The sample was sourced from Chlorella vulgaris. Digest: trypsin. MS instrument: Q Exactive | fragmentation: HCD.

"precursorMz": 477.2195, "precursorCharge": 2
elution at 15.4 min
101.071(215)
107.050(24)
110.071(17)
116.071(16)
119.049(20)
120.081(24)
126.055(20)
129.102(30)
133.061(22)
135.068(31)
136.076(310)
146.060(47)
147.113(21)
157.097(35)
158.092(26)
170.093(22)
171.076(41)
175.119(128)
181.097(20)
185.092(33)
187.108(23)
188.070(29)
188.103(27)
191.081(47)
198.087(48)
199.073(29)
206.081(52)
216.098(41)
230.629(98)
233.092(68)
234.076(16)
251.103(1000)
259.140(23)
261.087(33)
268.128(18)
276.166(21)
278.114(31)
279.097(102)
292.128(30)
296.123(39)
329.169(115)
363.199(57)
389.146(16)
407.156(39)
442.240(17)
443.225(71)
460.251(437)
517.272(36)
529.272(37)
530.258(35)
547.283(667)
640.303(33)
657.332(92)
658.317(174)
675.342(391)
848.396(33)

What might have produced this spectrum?
DYQSPSTR (0.99)

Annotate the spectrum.
Imm-Q = 101.071; Imm-Y = 136.076; int. SP-CO = 157.097; y1-NH3+ = 158.092; y1+ = 175.119; int. SP = 185.092; int. QS-CO = 188.103; int. QS-H2O = 198.087; int. QS = 216.098; y4++ = 230.629; a2+ = 251.103; y2-NH3+ = 259.140; b2-H2O+ = 261.087; y2+ = 276.166; b2+ = 279.097; int. YQ = 292.128; y6-H2O++ = 329.169; y3+ = 363.199; b3-H2O+ = 389.146; b3+ = 407.156; y4-H2O+ = 442.240; y4-NH3+ = 443.225; y4+ = 460.251; y5-H2O+ = 529.272; y5-NH3+ = 530.258; y5+ = 547.283; y6-H2O+ = 657.332; y6-NH3+ = 658.317; y6+ = 675.342

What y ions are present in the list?
y1, y2, y3, y4, y5 and y6.